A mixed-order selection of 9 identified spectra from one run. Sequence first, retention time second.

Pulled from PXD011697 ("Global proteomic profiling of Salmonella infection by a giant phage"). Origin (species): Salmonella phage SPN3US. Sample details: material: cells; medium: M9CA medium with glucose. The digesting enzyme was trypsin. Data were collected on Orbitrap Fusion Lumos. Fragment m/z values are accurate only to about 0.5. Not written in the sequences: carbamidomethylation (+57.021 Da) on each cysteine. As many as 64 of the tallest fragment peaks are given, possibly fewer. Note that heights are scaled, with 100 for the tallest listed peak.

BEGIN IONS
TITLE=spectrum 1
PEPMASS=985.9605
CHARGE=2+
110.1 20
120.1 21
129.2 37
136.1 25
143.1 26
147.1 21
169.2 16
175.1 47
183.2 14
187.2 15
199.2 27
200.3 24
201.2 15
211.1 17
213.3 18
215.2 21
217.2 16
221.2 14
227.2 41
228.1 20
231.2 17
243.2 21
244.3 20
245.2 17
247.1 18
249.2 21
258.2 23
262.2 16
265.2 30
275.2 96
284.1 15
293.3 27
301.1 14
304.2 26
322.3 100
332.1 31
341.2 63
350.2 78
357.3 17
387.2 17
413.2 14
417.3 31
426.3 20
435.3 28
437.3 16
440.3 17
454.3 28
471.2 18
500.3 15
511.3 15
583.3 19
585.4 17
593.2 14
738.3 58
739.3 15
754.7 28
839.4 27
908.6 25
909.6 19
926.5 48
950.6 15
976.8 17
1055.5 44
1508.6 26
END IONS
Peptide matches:
1) EYGIPENIESTPGFDFR	99%
Peak annotations:
imm F	120.1
imm Y	136.1
y1	175.1
a2	265.2
b2-18	275.2
b2	293.3
y2-18	304.2
y2	322.3
b3-18	332.1
b3	350.2
a4	435.3
y3	437.3
y6	738.3
y6 isotope	739.3
y7	839.4
y8	926.5
precursor-18^2+	976.8
y9	1055.5
Retention time: 79.6 min

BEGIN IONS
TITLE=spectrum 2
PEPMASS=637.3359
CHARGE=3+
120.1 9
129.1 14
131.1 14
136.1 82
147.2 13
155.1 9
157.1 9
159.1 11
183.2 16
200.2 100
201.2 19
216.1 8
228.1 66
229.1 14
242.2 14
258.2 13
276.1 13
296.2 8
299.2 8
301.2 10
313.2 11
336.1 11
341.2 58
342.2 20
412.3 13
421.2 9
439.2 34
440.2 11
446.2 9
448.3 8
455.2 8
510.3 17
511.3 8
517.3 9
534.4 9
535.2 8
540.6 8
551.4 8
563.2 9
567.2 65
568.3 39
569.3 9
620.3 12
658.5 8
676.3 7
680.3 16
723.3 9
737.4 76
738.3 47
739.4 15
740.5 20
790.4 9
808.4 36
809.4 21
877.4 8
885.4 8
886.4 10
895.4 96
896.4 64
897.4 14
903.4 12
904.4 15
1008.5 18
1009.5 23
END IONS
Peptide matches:
1) NLIAGVNGYISAGIGAYEK	99%
Peak annotations:
y1-18	129.1
imm Y	136.1
y1	147.2
a2	200.2
b2	228.1
y2	276.1
a3	313.2
b3	341.2
b4	412.3
y3-18	421.2
y3	439.2
y3 isotope	440.2
y9^2+	448.3
y4	510.3
b6-17	551.4
y5	567.2
y6	680.3
y7	737.4
y7 isotope	738.3
y8-18	790.4
y8	808.4
y8 isotope	809.4
y9-18	877.4
y9	895.4
y9 isotope	896.4
y10	1008.5
Retention time: 134.0 min

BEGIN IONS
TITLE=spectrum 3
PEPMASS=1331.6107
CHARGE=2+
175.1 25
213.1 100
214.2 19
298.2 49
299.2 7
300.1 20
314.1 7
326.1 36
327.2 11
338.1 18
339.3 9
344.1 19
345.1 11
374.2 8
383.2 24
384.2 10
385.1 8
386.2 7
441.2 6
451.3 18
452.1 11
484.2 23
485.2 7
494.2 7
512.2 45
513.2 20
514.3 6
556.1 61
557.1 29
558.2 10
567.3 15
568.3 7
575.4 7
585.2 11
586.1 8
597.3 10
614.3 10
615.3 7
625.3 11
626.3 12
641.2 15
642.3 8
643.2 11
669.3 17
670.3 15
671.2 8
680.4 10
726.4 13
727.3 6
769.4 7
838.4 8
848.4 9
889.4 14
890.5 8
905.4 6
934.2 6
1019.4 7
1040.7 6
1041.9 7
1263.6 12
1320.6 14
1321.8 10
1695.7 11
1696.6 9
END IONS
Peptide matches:
1) [Gln->pyro-Glu]-QTMPDIGELPDYGPFEQFYLYR	99%
Peak annotations:
y1	175.1
b2	213.1
b3-18	326.1
y2	338.1
b3	344.1
b4	441.2
y3	451.3
b5	556.1
b5 isotope	557.1
y4-17	597.3
y4	614.3
a6	641.2
b6	669.3
b7	726.4
b7 isotope	727.3
b8-17	838.4
y13^2+	848.4
y6	889.4
y6 isotope	890.5
Retention time: 112.2 min

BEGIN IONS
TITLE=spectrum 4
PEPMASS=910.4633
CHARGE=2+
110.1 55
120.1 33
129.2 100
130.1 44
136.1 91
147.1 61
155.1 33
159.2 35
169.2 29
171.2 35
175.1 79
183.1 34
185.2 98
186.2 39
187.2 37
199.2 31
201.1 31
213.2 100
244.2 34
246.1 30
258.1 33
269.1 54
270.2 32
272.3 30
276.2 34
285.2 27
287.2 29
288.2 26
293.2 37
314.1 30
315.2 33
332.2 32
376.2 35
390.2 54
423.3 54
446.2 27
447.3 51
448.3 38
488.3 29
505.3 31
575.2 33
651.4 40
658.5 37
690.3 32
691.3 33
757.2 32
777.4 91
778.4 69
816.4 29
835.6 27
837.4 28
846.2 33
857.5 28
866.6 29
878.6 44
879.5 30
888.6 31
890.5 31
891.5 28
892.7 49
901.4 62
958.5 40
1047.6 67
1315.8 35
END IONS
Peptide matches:
1) LVYEPGNPLADANGYVK	99%
Peak annotations:
y1-18	129.2
imm Y	136.1
y1	147.1
a2	185.2
b2	213.2
y2	246.1
b3	376.2
b4-17	488.3
b4	505.3
y6	651.4
y13^2+	658.5
y8	837.4
precursor-18^2+	901.4
y10	1047.6
y13	1315.8
Retention time: 68.7 min

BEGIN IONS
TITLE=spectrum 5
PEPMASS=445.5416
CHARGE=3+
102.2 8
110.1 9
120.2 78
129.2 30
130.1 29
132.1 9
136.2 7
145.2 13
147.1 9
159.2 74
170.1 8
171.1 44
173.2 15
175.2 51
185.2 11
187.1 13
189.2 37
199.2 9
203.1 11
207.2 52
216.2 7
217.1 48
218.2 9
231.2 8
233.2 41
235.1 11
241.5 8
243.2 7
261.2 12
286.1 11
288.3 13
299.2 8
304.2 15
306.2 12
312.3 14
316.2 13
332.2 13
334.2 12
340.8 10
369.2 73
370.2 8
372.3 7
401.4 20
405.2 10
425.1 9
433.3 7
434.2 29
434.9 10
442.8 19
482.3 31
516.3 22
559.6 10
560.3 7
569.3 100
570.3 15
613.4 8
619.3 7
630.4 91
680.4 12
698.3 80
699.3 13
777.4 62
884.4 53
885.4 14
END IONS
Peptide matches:
1) TDSFWESLGHR	99%
Peak annotations:
imm H	110.1
imm F	120.2
imm W	159.2
y1	175.2
a2	189.2
b2-18	199.2
b2	217.1
y4^2+	241.5
b3-18	286.1
b3	304.2
y2	312.3
y6-18^2+	340.8
y3	369.2
y3 isotope	370.2
b4-18	433.3
y7^2+	442.8
y4	482.3
y8^2+	516.3
y9^2+	559.6
y5	569.3
y5 isotope	570.3
b5-18	619.3
y6-18	680.4
y6	698.3
y6 isotope	699.3
y7	884.4
y7 isotope	885.4
Retention time: 60.2 min

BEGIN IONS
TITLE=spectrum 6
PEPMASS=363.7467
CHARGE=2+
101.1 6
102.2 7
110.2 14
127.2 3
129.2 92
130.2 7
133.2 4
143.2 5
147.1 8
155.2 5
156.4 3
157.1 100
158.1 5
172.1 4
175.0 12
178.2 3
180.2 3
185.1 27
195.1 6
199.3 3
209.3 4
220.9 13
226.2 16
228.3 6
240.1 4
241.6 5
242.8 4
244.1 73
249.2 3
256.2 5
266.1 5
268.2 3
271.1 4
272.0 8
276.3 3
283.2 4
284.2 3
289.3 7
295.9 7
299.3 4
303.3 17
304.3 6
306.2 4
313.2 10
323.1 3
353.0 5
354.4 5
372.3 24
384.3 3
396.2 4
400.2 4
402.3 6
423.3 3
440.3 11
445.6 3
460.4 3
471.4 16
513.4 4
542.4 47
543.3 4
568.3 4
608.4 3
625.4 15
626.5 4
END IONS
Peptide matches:
1) ALAVKPK	99%
Peak annotations:
y1-18	129.2
y1	147.1
a2	157.1
b2	185.1
y2-18	226.2
y2	244.1
b3	256.2
y5^2+	272.0
y3	372.3
y4	471.4
y5	542.4
y5 isotope	543.3
Retention time: 30.5 min

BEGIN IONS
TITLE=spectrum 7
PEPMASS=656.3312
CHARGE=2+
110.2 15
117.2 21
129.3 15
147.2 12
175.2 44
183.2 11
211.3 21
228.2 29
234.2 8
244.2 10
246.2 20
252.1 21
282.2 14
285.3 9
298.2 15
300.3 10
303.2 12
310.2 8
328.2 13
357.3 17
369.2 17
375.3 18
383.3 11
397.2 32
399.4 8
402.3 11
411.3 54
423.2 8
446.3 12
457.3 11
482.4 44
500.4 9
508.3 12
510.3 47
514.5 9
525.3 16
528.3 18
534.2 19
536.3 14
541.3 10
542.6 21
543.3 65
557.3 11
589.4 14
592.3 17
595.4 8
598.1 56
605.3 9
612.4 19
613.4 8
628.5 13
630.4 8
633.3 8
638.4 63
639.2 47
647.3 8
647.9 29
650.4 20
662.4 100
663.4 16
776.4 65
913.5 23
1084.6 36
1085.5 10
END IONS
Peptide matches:
1) VQGNHNPYVQR	99%
Peak annotations:
imm H	110.2
y1	175.2
b2	228.2
b3	285.3
y2	303.2
b4	399.4
y3	402.3
y7^2+	457.3
a5	508.3
y8^2+	514.5
b5	536.3
b6-17	633.3
precursor-18^2+	647.3
b6	650.4
y5	662.4
y5 isotope	663.4
y6	776.4
y7	913.5
y9	1084.6
y9 isotope	1085.5
Retention time: 31.1 min

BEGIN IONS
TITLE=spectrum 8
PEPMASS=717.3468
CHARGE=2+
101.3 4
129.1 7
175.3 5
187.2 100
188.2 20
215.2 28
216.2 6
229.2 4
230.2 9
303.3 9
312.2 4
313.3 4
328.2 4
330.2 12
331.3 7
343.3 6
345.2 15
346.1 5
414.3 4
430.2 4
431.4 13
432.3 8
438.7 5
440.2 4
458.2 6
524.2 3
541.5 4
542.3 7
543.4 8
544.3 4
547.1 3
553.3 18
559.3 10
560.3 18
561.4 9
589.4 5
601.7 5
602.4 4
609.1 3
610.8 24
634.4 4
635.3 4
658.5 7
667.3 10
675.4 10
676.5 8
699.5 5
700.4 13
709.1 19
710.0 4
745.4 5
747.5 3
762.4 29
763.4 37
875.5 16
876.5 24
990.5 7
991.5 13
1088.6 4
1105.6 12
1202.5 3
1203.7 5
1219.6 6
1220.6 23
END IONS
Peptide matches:
1) TLDNDLSDEQRK	99%
Peak annotations:
y1-18	129.1
a2	187.2
b2	215.2
y2	303.3
b3-18	312.2
b3	330.2
y3-17	414.3
y3	431.4
b5-17	542.3
y4-17	543.4
b5	559.3
y4	560.3
y5	675.4
y6-17	745.4
y6	762.4
y7	875.5
y8	990.5
y10-17	1202.5
y10	1219.6
Retention time: 34.5 min

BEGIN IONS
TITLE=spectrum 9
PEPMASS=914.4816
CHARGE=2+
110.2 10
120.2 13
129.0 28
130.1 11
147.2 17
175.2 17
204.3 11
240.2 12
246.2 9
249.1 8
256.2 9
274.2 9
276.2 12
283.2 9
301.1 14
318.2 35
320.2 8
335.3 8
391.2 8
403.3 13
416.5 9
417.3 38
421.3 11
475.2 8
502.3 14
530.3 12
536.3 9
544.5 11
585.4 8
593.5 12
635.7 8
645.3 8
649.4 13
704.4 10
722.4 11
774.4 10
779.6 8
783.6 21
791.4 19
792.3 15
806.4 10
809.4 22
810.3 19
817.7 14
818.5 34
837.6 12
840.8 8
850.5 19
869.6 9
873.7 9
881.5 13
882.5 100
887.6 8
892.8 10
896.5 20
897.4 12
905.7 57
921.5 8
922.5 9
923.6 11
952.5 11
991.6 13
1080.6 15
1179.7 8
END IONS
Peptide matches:
1) FDGTVEVKDGHLIVNGK	99%
Peak annotations:
imm H	110.2
y1	147.2
y2	204.3
y3	318.2
b3	320.2
b4-18	403.3
y4	417.3
b4	421.3
b5-18	502.3
y5	530.3
b11^2+	593.5
b6	649.4
y15^2+	783.6
y8	837.6
precursor-18^2+	905.7
y9	952.5
b9	991.6
y10	1080.6
y11	1179.7
Retention time: 61.3 min